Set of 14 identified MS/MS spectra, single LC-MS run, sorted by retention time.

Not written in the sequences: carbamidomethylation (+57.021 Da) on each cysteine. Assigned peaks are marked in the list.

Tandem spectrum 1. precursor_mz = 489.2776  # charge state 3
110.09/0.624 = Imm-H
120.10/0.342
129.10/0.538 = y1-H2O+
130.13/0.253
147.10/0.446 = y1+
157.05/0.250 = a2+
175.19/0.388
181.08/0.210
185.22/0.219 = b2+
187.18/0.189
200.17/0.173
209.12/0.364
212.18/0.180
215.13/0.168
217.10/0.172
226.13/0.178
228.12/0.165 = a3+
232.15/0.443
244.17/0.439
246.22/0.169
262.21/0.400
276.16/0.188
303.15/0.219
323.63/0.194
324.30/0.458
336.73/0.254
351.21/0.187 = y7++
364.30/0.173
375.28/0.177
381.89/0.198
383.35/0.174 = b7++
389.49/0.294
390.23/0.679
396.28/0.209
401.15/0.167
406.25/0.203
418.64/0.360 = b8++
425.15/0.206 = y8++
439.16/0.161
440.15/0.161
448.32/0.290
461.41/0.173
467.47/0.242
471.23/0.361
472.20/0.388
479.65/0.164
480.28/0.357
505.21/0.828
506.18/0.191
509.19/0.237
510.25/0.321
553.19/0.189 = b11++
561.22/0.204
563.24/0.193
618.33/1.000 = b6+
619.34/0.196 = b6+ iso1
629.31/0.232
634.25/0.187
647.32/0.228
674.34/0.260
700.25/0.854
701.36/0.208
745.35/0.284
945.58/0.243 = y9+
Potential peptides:
  IAAHKPM(ox)AAPTTLK (secure)
Chemical formula: C65H112N18O18S | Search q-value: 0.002

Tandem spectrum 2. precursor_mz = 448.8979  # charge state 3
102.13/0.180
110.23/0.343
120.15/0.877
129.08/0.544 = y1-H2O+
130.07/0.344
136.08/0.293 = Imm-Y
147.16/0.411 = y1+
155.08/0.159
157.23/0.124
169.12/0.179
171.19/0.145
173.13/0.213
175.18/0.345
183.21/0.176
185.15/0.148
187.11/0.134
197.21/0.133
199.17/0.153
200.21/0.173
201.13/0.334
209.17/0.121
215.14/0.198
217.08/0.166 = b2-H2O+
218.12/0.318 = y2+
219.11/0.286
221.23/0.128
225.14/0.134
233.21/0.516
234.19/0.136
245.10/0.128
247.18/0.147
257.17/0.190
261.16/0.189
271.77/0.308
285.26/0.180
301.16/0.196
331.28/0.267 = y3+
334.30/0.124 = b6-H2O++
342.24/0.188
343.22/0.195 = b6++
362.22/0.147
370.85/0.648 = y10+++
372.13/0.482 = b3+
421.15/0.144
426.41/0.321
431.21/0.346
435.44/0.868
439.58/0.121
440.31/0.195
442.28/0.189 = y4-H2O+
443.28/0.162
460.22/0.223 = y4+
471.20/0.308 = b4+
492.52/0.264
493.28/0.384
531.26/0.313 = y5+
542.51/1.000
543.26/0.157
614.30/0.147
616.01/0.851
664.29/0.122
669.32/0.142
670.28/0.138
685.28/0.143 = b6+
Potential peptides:
  AYHVVDEAELAK (secure)
Chemical formula: C60H93N15O20 | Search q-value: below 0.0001

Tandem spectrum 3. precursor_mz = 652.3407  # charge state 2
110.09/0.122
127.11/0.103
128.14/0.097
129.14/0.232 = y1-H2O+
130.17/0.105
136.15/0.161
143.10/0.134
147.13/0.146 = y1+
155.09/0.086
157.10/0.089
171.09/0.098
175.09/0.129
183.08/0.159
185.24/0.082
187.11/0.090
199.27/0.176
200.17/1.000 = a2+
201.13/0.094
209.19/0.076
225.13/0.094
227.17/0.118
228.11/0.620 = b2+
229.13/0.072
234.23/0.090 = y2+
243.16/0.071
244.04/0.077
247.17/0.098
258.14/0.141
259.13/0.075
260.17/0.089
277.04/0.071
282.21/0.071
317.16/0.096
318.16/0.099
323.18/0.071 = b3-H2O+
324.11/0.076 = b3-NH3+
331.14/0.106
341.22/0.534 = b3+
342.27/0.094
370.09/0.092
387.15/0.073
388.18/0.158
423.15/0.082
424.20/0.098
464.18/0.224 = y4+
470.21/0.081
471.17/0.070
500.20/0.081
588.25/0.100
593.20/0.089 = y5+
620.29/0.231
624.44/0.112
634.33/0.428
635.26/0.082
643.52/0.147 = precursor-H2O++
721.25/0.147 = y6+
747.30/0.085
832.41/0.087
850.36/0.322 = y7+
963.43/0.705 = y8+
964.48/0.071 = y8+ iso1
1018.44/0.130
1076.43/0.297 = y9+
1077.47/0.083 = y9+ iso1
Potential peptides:
  NLIIEQETESK (secure)
Chemical formula: C55H94N14O22 | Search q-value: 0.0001

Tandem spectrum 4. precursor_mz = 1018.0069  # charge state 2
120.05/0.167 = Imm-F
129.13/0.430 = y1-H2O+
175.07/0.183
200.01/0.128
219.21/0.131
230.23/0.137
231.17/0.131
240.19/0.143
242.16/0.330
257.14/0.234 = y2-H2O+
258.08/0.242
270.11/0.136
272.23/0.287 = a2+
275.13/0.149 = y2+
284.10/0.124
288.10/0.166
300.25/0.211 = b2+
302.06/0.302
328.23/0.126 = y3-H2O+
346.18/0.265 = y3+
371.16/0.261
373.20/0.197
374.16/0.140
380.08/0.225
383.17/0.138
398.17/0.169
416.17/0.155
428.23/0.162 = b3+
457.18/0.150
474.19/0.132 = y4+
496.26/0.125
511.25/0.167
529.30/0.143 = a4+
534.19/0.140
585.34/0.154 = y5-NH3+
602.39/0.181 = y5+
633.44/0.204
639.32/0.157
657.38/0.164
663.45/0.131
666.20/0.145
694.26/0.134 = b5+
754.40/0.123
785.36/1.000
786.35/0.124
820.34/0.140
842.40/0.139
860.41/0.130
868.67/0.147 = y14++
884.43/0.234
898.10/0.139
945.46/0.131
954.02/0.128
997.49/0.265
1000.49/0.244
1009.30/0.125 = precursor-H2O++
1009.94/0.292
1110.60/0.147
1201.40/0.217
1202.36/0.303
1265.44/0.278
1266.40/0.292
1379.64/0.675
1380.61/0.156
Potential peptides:
  WLQEHFSDKYVQQAQK (probable)
Chemical formula: C93H135N25O27 | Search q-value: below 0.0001

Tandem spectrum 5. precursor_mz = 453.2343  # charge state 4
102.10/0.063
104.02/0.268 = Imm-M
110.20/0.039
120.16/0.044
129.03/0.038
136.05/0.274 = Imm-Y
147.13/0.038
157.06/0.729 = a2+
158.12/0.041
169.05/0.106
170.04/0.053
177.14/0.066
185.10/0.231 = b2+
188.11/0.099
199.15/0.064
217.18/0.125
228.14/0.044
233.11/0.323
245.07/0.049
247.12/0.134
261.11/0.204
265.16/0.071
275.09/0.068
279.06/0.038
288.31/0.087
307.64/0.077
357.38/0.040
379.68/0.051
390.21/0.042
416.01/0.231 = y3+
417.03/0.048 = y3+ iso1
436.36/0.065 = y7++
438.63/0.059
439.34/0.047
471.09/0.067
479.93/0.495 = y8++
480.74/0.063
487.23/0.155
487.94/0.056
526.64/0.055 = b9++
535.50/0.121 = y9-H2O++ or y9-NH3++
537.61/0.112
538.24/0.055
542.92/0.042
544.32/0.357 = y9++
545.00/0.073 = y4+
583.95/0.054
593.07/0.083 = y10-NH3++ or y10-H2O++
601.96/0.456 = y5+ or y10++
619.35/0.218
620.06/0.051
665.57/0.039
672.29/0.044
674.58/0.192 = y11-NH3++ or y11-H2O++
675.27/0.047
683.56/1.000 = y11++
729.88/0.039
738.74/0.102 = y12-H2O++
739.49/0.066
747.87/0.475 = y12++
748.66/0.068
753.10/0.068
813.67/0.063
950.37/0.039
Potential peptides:
  ALMEYDESLRGELRK (secure)
Chemical formula: C77H128N22O26S | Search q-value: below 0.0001

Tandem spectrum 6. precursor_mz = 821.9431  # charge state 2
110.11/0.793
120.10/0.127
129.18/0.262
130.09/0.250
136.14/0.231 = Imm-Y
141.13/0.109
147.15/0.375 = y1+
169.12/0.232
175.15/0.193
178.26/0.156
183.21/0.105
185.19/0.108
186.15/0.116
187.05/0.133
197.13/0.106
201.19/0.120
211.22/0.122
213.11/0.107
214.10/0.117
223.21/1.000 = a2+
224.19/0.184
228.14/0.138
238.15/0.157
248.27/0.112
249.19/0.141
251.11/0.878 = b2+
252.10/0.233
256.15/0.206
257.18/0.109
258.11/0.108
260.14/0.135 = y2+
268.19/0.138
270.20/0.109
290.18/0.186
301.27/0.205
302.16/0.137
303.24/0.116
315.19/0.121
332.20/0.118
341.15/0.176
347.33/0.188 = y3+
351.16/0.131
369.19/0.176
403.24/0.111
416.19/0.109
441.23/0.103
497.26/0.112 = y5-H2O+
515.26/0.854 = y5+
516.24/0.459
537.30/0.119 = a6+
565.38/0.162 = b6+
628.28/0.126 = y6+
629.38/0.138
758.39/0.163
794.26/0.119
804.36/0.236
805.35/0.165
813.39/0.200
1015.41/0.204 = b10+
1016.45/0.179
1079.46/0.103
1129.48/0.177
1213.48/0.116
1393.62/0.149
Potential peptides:
  HLSGGLTYGEIPASIK (probable)
Chemical formula: C74H119N19O23 | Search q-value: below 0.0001

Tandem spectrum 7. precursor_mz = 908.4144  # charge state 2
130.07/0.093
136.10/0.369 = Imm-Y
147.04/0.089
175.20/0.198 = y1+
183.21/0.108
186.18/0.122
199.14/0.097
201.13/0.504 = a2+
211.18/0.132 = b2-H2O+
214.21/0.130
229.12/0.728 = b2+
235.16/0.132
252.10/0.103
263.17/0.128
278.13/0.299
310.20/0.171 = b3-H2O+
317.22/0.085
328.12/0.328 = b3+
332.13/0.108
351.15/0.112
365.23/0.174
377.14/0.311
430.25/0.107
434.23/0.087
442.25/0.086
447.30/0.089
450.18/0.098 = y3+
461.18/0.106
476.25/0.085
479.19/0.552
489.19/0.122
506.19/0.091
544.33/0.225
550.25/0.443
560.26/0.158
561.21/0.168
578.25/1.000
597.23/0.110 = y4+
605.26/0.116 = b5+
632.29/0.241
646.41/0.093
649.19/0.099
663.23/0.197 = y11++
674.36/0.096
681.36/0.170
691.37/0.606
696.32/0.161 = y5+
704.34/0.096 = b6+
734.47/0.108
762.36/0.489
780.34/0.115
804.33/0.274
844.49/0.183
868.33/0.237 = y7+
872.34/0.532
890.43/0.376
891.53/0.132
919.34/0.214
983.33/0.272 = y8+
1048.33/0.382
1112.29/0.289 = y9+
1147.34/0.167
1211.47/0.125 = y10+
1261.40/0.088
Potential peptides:
  EVVYNVEDGDVM(ox)QFR (secure)
Chemical formula: C78H118N20O28S | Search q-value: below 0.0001

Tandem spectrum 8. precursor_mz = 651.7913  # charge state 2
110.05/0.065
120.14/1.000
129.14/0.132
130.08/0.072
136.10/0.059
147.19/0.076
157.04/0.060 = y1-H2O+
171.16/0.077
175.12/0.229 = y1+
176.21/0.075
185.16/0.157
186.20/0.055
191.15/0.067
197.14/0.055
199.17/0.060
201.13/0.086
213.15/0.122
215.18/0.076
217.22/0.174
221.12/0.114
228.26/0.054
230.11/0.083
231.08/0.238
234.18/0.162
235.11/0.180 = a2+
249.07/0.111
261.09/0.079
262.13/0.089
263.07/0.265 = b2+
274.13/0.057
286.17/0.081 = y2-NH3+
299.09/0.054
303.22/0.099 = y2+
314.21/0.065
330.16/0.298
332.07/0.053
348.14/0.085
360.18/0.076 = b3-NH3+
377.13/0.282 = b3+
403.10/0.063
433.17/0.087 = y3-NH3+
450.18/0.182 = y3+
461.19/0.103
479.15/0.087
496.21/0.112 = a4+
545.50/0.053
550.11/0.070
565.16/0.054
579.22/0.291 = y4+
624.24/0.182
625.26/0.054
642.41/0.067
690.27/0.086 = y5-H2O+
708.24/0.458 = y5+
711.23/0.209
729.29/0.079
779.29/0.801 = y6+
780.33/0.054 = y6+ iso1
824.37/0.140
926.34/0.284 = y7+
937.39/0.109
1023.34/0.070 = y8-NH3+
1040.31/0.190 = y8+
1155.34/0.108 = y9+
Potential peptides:
  FDNFAEEFQR (secure)
Chemical formula: C59H79N15O19 | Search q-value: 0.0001

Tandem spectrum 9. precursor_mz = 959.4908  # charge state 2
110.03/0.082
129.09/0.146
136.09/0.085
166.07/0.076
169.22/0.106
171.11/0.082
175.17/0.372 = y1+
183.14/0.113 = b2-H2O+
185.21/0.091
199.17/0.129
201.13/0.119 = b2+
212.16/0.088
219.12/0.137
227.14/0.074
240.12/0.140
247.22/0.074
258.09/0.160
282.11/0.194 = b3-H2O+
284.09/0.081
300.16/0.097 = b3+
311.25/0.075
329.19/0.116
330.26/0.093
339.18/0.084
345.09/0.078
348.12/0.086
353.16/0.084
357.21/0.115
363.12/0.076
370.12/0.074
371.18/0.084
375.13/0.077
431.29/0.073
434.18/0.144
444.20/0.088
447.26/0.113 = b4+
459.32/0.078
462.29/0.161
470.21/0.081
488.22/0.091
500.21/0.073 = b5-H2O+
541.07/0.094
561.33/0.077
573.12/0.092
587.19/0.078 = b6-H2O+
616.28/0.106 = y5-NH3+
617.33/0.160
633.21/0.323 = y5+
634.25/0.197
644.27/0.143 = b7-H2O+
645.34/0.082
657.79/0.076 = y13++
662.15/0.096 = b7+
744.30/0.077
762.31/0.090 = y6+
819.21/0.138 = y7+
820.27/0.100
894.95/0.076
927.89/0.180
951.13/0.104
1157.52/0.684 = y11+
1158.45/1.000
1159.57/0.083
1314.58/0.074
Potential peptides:
  VTVM(ox)ASGVPAGLGEPVFDR (secure)
Chemical formula: C84H136N22O27S | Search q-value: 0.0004

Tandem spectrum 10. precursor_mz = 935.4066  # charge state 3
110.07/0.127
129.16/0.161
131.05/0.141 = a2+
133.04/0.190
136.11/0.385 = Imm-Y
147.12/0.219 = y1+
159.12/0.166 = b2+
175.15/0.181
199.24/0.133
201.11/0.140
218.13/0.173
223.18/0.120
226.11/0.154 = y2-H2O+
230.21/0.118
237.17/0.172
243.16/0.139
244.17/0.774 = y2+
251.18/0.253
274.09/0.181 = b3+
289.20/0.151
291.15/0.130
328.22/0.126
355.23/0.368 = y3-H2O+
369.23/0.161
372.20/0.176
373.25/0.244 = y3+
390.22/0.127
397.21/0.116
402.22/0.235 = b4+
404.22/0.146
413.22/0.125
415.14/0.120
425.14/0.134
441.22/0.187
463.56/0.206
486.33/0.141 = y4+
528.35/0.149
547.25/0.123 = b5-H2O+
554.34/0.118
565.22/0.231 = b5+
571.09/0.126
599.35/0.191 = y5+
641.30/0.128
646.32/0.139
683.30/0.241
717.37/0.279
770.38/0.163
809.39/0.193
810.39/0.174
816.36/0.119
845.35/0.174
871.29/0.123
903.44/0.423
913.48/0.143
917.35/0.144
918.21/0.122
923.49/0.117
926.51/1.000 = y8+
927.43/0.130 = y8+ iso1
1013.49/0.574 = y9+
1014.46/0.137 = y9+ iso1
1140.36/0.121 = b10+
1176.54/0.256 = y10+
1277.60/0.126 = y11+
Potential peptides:
  SADQYGDNCEVCGATYSPTELIEPK (secure)
Chemical formula: C117H178N30O46S2 | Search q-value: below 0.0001

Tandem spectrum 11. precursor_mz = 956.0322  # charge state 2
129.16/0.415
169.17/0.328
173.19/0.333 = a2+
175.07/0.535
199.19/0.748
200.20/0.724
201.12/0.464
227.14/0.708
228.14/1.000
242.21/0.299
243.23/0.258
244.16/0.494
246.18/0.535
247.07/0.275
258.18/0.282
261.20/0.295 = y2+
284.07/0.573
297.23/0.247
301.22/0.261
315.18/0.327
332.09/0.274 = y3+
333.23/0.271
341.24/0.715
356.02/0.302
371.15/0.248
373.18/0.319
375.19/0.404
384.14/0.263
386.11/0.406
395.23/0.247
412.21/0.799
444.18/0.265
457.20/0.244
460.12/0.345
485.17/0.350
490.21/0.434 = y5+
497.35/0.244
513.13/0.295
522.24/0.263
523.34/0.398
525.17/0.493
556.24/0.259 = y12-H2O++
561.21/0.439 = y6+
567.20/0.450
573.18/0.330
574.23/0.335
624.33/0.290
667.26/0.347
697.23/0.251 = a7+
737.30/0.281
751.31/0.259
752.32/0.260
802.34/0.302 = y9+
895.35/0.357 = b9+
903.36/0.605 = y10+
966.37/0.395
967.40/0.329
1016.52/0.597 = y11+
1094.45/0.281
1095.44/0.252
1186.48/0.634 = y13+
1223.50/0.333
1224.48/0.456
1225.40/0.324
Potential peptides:
  VTPADQIGIITGALAGTANK (probable)
Chemical formula: C83H143N23O28 | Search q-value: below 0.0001

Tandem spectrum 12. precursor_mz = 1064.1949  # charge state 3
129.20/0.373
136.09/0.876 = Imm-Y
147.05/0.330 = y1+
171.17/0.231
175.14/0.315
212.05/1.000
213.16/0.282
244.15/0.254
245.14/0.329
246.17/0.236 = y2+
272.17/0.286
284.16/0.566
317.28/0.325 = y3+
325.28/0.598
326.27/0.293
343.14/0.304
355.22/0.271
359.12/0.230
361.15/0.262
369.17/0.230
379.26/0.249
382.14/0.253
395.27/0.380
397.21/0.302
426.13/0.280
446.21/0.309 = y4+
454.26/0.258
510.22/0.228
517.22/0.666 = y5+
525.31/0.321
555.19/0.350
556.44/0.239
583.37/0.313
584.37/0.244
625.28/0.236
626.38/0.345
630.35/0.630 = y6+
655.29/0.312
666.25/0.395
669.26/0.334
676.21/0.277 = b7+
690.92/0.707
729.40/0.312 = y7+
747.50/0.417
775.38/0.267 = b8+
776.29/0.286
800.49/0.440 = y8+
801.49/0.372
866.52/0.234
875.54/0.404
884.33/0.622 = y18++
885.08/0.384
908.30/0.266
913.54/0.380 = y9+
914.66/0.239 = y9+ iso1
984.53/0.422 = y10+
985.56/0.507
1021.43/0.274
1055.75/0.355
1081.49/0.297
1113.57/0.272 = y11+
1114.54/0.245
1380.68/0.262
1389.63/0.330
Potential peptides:
  GKGM(ox)NTAVGDEGGYAPNLGSNAEALAVIAEAVK (probable)
Chemical formula: C135H220N38O49S | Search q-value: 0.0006

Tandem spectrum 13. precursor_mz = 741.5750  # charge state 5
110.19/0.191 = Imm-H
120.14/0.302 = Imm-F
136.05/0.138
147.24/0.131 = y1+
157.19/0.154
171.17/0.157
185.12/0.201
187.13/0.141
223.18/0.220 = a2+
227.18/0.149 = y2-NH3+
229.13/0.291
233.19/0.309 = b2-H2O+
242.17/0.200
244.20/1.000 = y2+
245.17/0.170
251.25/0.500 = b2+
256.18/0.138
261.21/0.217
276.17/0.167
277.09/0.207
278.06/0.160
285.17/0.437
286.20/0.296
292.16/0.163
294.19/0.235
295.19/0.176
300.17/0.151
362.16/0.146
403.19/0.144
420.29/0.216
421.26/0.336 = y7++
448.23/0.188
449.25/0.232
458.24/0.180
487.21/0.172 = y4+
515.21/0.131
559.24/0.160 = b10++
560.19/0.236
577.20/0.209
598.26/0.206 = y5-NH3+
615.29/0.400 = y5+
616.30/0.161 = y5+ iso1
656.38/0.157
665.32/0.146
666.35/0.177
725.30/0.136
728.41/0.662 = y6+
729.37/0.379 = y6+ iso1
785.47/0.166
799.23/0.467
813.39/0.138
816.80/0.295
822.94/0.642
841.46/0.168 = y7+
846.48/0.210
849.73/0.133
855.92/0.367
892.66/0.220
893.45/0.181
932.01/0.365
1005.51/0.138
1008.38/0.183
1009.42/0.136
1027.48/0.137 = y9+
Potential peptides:
  HLFTSESVSEGHPDKIADQISDAVLDAILQQDPK (probable)
Chemical formula: C161H255N43O57 | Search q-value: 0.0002

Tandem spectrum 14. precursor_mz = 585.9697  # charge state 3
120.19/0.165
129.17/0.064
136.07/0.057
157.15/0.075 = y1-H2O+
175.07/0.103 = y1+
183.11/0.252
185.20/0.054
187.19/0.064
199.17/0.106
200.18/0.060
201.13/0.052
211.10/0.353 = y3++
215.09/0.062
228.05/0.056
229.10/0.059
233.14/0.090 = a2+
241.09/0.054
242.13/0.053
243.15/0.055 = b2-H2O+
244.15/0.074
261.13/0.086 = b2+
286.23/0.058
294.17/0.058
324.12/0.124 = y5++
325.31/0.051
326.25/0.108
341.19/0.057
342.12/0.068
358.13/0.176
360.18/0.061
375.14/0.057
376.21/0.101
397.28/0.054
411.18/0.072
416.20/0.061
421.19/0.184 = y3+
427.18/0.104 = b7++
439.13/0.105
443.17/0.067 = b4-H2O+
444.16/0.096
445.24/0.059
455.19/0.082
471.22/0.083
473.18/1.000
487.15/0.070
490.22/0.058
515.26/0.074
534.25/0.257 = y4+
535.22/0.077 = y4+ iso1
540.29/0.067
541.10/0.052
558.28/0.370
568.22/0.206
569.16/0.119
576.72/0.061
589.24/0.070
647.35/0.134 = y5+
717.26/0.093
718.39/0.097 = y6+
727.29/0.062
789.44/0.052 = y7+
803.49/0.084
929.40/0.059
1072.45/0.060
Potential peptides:
  FLEAEDFDAAIIFVR (secure)
Chemical formula: C83H122N18O24 | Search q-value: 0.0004

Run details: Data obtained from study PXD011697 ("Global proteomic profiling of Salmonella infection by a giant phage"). Organism(s): Salmonella phage SPN3US. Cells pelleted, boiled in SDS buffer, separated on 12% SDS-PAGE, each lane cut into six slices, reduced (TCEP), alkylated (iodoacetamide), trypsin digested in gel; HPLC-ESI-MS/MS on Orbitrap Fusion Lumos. Cleaved with trypsin. The mass spectrometer used for acquisition was Orbitrap Fusion Lumos. Fragments were measured at unit resolution, so match them within 0.5 m/z.